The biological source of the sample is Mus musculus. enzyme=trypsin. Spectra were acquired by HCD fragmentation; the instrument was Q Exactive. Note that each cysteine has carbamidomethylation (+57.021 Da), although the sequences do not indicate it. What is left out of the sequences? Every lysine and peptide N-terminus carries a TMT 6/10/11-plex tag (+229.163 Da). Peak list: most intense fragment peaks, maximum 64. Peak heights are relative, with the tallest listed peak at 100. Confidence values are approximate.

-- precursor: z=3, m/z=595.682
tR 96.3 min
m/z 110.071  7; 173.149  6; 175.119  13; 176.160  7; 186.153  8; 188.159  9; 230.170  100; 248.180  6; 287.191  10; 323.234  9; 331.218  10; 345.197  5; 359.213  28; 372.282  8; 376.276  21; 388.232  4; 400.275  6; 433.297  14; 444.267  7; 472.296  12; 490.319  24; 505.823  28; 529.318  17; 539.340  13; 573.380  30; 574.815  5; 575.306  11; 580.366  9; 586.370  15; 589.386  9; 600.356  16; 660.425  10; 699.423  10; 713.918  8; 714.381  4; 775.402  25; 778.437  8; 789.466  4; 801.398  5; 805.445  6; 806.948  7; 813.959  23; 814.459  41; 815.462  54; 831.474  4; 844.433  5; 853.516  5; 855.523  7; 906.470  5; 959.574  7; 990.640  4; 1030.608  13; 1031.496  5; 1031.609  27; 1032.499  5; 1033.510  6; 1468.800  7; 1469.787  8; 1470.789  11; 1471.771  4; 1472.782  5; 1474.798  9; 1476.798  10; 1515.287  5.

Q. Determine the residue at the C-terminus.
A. K (lysine).

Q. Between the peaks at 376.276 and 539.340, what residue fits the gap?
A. That is a gap of 163.064, so it matches tyrosine (Y) (residue mass 163.063).

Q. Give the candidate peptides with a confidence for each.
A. ELTSDNKYK [secure]

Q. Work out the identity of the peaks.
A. {"230.170": "whole tag", "359.213": "b(1)", "505.823": "y(4) 2+", "775.402": "b(5)", "376.276": "y(1)", "539.340": "y(2)", "472.296": "b(2)", "331.218": "a(1)", "713.918": "y(8) 2+"}

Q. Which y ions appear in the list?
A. y1, y2, y4 and y8.

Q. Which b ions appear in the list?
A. b1, b2 and b5.

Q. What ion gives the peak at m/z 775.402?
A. m/z 775.402 represents b(5), namely the first 5 residues (ELTSD), charge 1+.

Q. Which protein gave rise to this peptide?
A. Titin (Ttn, A2ASS6), residues 8513 to 8521.